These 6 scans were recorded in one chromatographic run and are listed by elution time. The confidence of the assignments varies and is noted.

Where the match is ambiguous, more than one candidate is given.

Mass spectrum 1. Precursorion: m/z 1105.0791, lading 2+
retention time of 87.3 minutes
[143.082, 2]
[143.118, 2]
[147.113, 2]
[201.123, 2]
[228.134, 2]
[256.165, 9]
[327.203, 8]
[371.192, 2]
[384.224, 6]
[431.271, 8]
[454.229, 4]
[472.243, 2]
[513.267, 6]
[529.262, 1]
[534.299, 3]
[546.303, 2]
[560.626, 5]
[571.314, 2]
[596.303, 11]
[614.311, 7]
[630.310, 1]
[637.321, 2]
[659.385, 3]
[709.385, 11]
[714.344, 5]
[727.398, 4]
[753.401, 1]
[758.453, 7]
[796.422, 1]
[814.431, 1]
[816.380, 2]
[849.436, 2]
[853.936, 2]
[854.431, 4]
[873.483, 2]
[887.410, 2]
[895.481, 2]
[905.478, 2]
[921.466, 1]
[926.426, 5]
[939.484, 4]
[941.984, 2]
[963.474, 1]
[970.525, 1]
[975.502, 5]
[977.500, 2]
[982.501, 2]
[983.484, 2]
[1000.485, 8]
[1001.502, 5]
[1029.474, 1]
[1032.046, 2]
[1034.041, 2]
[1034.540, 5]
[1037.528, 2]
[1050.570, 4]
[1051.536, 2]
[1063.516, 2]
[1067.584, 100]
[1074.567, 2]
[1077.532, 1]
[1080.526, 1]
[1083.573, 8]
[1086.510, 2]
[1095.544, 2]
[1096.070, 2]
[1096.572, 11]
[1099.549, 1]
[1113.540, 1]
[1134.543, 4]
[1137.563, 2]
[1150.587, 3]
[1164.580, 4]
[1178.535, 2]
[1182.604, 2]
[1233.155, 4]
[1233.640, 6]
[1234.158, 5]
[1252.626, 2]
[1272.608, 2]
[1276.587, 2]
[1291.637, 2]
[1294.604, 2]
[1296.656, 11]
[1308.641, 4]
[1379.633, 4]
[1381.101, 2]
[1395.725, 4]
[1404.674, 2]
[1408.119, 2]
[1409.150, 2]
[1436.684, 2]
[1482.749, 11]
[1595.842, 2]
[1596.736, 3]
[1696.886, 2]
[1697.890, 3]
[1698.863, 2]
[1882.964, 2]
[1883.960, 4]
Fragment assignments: 143.08 [b(1)], 147.11 [y(1)], 201.12 [int. LS], 256.17 [b(2)], 327.20 [b(3)], 371.19 [int. LAGE], 384.22 [b(4)], 431.27 [y(3)], 513.27 [b(5)], 546.30 [y(4)], 596.30 [b(6)-H2O], 614.31 [b(6)], 637.32 [int. PPDVLD], 659.39 [y(5)], 709.39 [b(7)-H2O], 727.40 [b(7)], 758.45 [y(6)], 796.42 [b(8)-H2O], 814.43 [b(8)], 873.48 [y(7)], 895.48 [b(9)-H2O], 941.98 [y(17) 2+], 970.53 [y(8)], 977.50 [y(18) 2+], 1034.04 [y(19) 2+], 1050.57 [y(9)-NH3], 1067.58 [y(9)], 1096.07 [precursor-H2O 2+], 1096.57 [precursor-NH3 2+], 1182.60 [y(10)], 1296.66 [y(11)], 1395.73 [y(12)], 1482.75 [y(13)], 1595.84 [y(14)], 1696.89 [y(15)], 1697.89 [y(15) 13C], 1882.96 [y(17)], 1883.96 [y(17) 13C]
Putative peptide: (carb)-VLAGETLSVNDPPDVLDRQK (confidence 99%)
Source protein: Interleukin enhancer-binding factor 3 (ILF3, Q12906)
Species: Homo sapiens
Residues the ladder does not order: R18-Q19

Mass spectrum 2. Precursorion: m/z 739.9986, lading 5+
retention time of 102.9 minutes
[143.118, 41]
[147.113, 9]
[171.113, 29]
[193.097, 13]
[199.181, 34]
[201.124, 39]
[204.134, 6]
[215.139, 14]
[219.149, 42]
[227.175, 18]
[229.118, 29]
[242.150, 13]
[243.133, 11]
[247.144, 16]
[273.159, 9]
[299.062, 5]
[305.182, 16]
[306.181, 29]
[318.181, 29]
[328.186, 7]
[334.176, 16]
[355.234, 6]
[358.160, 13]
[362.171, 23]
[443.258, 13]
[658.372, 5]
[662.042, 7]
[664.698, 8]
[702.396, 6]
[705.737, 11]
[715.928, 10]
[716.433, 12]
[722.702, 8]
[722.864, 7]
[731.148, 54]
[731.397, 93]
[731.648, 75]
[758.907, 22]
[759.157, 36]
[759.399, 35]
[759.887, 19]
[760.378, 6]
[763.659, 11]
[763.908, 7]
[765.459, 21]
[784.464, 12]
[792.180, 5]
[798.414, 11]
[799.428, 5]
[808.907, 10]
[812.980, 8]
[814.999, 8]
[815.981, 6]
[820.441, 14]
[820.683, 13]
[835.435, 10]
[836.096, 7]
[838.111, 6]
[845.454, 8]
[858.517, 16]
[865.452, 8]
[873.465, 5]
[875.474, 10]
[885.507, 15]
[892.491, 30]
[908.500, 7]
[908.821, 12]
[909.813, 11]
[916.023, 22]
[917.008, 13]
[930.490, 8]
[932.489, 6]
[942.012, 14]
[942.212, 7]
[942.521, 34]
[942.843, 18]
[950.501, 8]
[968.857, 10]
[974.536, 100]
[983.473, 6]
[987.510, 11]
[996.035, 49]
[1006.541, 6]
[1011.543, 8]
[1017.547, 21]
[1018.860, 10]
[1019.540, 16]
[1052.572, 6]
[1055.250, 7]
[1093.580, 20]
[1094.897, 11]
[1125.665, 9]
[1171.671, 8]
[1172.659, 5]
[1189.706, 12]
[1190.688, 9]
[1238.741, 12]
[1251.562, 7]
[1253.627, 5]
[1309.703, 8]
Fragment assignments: 143.12 [a(2)], 147.11 [y(1)], 171.11 [b(2)], 201.12 [y(4)-NH3 2+], 204.13 [y(2)], 305.18 [y(3)], 318.18 [b(3)], 328.19 [int. VDL], 355.23 [int. QLI], 358.16 [int. DLE], 362.17 [int. FVD], 443.26 [y(8) 2+], 658.37 [int. PYRQL], 799.43 [y(20) 3+], 875.47 [y(22) 3+], 885.51 [y(8)], 908.50 [y(23) 3+], 942.52 [y(16) 2+], 974.54 [y(25) 3+], 1017.55 [y(26) 3+], 1055.25 [y(27) 3+], 1093.58 [y(28) 3+]
Putative peptide: AVFVDLEPTVIDEIRNGPYRQLFHPEQLITGK with an M+1 precursor (confidence 80%) / AVFVDLEPTVIDEIRN(deam)GPYRQLFHPEQLITGK (confidence 10%)
Either deamidation, or the instrument picked a heavier isotope.
Source protein: Tubulin alpha-4A chain (TUBA4A, P68366)
Species: Homo sapiens

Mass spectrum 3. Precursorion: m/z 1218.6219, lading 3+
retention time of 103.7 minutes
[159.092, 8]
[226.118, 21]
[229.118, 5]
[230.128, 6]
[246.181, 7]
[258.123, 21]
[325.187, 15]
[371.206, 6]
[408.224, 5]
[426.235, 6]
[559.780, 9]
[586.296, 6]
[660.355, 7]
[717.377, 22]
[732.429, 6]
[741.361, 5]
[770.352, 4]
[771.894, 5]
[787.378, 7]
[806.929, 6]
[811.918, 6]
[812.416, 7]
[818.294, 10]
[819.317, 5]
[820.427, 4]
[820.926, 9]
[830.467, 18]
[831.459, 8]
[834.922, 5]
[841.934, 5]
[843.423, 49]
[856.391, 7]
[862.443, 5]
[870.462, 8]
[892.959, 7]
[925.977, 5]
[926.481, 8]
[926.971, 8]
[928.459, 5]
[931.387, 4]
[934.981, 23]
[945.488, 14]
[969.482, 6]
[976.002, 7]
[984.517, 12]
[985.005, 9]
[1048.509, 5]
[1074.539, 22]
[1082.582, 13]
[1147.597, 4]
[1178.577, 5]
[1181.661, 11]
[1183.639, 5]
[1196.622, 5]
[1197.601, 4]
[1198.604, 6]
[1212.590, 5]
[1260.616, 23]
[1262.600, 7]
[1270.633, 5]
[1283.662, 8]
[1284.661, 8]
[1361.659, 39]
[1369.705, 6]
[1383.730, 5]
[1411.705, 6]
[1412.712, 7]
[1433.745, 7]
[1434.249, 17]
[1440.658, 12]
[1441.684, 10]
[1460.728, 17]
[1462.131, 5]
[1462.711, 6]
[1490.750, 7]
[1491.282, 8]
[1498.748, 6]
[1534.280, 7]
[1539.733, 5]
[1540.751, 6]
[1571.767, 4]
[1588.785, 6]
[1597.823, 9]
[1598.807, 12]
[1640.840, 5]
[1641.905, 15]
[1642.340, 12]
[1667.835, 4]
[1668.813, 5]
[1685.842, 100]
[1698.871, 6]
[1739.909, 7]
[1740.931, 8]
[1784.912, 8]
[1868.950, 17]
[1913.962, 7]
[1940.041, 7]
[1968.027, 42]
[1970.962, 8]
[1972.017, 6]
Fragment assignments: 159.09 [imm. W], 226.12 [int. PQ], 229.12 [int. VE], 230.13 [a(2)], 246.18 [y(2)], 258.12 [b(2)], 325.19 [int. VPQ], 371.21 [b(3)], 426.24 [int. PQVT], 586.30 [b(5)], 660.36 [y(6)], 717.38 [y(7)], 741.36 [int. PQVTWE], 770.35 [b(7)-NH3], 787.38 [b(7)], 811.92 [b(15)-H2O 2+], 812.42 [b(15)-NH3 2+], 820.93 [b(15) 2+], 830.47 [y(8)], 834.92 [y(15)-NH3 2+], 843.42 [y(15) 2+], 870.46 [b(16) 2+], 892.96 [y(16) 2+], 925.98 [b(17)-H2O 2+], 926.48 [b(17)-H2O 2+ 13C], 928.46 [y(9)-NH3], 934.98 [b(17) 2+], 945.49 [y(9)], 976.00 [b(18)-NH3 2+], 984.52 [b(18) 2+], 1074.54 [y(10)], 1260.62 [y(11)], 1361.66 [y(12)], 1433.75 [y(26) 2+], 1434.25 [y(26) 2+ 13C], 1460.73 [y(13)], 1490.75 [y(27) 2+], 1534.28 [y(28) 2+], 1571.77 [y(14)-NH3], 1588.79 [y(14)], 1640.84 [b(15)], 1667.84 [y(15)-H2O], 1668.81 [y(15)-NH3], 1685.84 [y(15)], 1739.91 [b(16)], 1784.91 [y(16)], 1868.95 [b(17)], 1913.96 [y(17)], 1968.03 [b(18)]
Putative peptide: WALSQSNPSALRETVVEVPQVTWEDIGGLEDVK with an M+1 precursor (confidence 90%)
Source protein: Transitional endoplasmic reticulum ATPase (VCP, P55072)
Species: Homo sapiens
Residues the ladder does not order: W1-A2, S4-Q5, P8-V15, G28-D31, V32-K33

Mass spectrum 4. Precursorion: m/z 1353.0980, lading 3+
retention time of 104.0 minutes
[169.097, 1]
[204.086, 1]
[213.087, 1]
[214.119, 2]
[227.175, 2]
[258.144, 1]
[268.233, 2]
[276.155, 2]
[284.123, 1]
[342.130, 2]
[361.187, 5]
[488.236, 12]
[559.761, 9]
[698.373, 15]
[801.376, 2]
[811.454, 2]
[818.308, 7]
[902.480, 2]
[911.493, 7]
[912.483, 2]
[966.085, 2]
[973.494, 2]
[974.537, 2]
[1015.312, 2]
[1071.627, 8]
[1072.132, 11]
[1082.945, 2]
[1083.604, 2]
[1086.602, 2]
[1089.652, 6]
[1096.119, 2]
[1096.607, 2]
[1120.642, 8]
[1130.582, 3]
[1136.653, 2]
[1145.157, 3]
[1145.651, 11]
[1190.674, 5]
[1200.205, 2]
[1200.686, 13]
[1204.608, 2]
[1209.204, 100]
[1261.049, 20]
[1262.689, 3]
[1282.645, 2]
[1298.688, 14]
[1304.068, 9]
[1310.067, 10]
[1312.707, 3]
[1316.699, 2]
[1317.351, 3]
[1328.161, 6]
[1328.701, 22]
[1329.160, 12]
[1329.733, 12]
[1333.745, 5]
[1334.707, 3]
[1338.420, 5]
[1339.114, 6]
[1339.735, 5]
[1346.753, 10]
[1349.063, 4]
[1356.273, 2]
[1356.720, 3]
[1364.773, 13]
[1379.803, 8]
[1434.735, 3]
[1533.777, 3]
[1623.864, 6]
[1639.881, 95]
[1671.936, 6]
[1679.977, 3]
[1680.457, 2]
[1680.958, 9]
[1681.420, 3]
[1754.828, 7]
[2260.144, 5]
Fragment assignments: 169.10 [int. PA], 213.09 [int. PD], 214.12 [b(2)], 227.18 [int. II], 258.14 [y(2)-H2O], 276.16 [y(2)], 284.12 [int. DPA], 342.13 [int. PDE], 361.19 [b(3)], 488.24 [y(4)], 698.37 [y(6)], 811.45 [y(7)], 912.48 [b(9)-H2O], 974.54 [y(8)], 1086.60 [b(10)], 1200.21 [y(21)-H2O 2+], 1200.69 [y(10)], 1209.20 [y(21) 2+], 1298.69 [b(12)], 1346.75 [precursor-H2O 3+], 1356.27 [b(25)-NH3 2+], 1364.77 [b(25) 2+], 1379.80 [y(24) 2+], 1639.88 [b(15)], 1679.98 [b(30) 2+]
Putative peptide: NVFIIGATNRPDIIDPAILRPGRLDQLIYIPLPDEK with an M+1 precursor (confidence 90%)
Source protein: Transitional endoplasmic reticulum ATPase (VCP, P55072)
Species: Homo sapiens
Residues the ladder does not order: N1-V2, I4-R10, P11-D12, I13-D15, P16-D25, P31-L32, P33-D34, E35-K36

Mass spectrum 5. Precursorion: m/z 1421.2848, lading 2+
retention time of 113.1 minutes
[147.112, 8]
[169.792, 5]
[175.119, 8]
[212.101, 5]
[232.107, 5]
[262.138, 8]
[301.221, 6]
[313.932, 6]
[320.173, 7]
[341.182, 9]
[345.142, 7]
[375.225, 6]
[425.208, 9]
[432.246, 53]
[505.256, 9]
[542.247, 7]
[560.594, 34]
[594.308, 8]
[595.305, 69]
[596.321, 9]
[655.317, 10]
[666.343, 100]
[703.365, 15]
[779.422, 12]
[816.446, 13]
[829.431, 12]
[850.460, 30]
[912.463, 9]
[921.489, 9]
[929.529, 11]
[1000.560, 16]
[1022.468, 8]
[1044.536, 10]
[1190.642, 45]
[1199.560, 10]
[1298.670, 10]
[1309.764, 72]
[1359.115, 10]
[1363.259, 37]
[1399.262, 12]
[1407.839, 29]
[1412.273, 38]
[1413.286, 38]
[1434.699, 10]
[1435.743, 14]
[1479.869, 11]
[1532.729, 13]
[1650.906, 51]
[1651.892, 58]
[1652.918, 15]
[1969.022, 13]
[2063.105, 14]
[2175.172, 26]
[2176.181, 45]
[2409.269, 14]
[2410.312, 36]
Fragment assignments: 147.11 [y(1)], 262.14 [y(2)], 341.18 [int. PTAA], 345.14 [b(4)], 375.23 [y(3)], 432.25 [y(4)], 595.31 [y(5)], 666.34 [y(6)], 779.42 [y(7)], 850.46 [y(8)], 912.46 [b(10)], 921.49 [y(9)], 1190.64 [y(12)], 1363.26 [y(27) 2+], 1407.84 [b(14)], 1412.27 [precursor-NH3 2+], 1650.91 [b(16)], 2175.17 [b(22)], 2176.18 [b(22) 13C], 2409.27 [b(24)]
Putative peptide: DAGTIAGLNVLRIINEPTAAAIAYGLDK with an M+1 precursor (confidence 85%) / DAGTIAGLNVLRIIN(deam)EPTAAAIAYGLDK (confidence 5%)
Either deamidation, or the instrument picked a heavier isotope.
Source protein: Heat shock cognate 71 kDa protein (HSPA8, P11142)
Species: Homo sapiens
Residues the ladder does not order: A2-T4, I5-V10, L11-I14, N15-E16, P17-A19
Probable second peptide in the scan: LLNQLQYC(cam)EEAGIPLVAIIGEQELK/2 at m/z 1421.25, with 816.45 [y(7)], 929.53 [y(8)], 1000.56 [y(9)], 1309.76 [y(12)], 1479.87 [y(14)], 1532.73 [b(13)], 1969.02 [y(18)]

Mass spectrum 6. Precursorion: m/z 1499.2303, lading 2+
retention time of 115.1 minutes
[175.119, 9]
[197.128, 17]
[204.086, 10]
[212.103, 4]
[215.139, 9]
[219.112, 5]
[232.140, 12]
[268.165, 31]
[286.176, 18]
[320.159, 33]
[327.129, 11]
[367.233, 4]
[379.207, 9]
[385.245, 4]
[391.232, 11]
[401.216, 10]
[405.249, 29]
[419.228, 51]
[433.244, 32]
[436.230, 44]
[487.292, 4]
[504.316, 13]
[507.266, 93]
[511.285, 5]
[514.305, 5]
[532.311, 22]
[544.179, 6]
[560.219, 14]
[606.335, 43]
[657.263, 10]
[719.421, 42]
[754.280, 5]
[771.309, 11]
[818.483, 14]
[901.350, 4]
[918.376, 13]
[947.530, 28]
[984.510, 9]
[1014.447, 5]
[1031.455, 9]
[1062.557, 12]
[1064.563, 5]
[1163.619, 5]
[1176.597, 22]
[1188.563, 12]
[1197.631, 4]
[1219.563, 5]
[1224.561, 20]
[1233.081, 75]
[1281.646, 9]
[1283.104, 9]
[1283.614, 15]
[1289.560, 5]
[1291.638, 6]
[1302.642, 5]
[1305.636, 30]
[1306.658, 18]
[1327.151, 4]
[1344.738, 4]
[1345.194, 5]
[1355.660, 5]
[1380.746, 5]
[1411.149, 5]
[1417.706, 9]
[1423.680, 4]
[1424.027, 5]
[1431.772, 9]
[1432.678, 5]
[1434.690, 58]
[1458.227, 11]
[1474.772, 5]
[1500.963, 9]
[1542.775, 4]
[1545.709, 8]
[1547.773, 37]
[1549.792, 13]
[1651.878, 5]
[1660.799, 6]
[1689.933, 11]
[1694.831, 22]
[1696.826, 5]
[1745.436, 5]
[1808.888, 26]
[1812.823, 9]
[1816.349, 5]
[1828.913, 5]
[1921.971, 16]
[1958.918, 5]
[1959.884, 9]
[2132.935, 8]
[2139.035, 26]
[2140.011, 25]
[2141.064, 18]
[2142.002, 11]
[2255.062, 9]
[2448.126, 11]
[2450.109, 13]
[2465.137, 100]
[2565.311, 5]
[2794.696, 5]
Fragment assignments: 175.12 [y(1)], 197.13 [b(2)-H2O], 212.10 [int. PN], 215.14 [b(2)], 219.11 [int. AF], 232.14 [y(2)], 268.17 [b(3)-H2O], 286.18 [b(3)], 320.16 [int. TAF], 327.13 [int. PND], 379.21 [y(3)], 405.25 [a(4)], 419.23 [int. TAFV], 433.24 [b(4)], 436.23 [y(4)], 504.32 [a(5)], 507.27 [y(5)], 514.31 [b(5)-H2O], 532.31 [b(5)], 544.18 [int. PNDGC(cam)], 606.34 [y(6)], 657.26 [int. PNDGC(cam)L], 719.42 [y(7)], 818.48 [y(8)], 947.53 [y(9)], 1062.56 [y(10)], 1176.60 [y(11)], 1188.56 [b(11)], 1224.56 [y(22)-NH3 2+], 1233.08 [y(22) 2+], 1305.64 [y(12)], 1432.68 [b(13)-NH3], 1434.69 [y(13)], 1547.77 [y(14)], 1694.83 [y(15)], 1808.89 [y(16)], 1921.97 [y(17)], 2139.04 [y(19)], 2448.13 [y(22)-NH3], 2465.14 [y(22)]
Putative peptide: ITAFVPNDGC(cam)LNFIEENDEVLVAGFGR with an M+1 precursor (confidence 90%)
Source protein: Small ribosomal subunit protein uS12 (RPS23, P62266)
Species: Homo sapiens
Residues the ladder does not order: I1-T2, P6-D8, G9-C10

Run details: Sample source (organism): Homo sapiens. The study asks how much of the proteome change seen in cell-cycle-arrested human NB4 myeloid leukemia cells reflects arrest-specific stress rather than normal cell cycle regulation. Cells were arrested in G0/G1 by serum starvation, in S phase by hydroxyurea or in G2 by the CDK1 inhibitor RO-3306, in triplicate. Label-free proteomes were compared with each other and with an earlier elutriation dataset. Urea lysis, TCEP/iodoacetamide, Lys-C then trypsin digestion, C18 desalting, hSAX fractionation pooled into 4 fractions; nanoLC C18 50 cm, 220 min gradient, Q Exactive Top10 HCD, label-free quantification. Experimental condition: strain: NB4; material: cells; medium: RPMI-1640; method: label-free nanoLC-MS/MS, Q Exactive, Top10 HCD. Proteolytic enzyme: trypsin. Peptides were fragmented with HCD.